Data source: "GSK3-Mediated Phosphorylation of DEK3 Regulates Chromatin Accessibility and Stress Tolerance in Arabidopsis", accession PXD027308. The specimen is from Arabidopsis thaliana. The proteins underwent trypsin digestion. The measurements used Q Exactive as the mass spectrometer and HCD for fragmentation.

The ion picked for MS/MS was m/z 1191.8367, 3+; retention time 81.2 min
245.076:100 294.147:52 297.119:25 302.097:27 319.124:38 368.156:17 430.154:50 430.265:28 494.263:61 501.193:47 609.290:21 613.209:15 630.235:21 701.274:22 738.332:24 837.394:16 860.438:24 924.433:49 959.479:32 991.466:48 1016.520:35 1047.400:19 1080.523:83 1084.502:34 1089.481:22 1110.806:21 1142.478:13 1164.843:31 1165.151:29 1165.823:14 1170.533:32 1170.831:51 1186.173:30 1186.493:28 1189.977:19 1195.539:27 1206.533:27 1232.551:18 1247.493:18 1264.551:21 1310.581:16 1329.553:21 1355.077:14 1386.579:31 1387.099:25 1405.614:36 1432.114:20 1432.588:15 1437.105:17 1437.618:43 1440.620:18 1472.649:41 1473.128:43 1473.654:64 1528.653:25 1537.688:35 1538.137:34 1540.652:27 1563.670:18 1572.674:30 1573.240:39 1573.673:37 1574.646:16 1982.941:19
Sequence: DEGQAEATNMDEDADGKKEQTDDGVSVEDTVM[+15.9949]K (prob. 99%)
Chemical formula: C140H225N39O66S2
Calculated monoisotopic mass: 3572.4890 Da
Error: -0.2 ppm
Intensity explained: 58%
Backbone bonds with an ion: 21 of 32
Precursor neutral mass: 3572.488 Da
What each peak is: 245.08 b2 | 294.15 y2 | 302.10 b3 | 430.15 b4 | 430.27 y4-CH4SO | 494.26 y4 | 501.19 b5 | 609.29 y5 | 613.21 b6-NH3 | 630.24 b6 | 701.27 b7 | 738.33 y6 | 837.39 y7 | 860.44 y8-CH4SO | 924.43 y8 | 991.47 y18++ | 1016.52 y10-CH4SO | 1047.40 b10 | 1080.52 y10 | 1084.50 y20++ | 1186.17 p-NH3+++ | 1189.98 b22++ | 1195.54 y11 | 1206.53 y22++ | 1247.49 b23++ | 1310.58 y12 | 1329.55 y24++ | 1386.58 y25++ | 1437.11 y26++ | 1437.62 y26++ iso1 | 1472.65 y27++ | 1528.65 y28-NH3++ | 1563.67 y29-H2O++ | 1572.67 y29++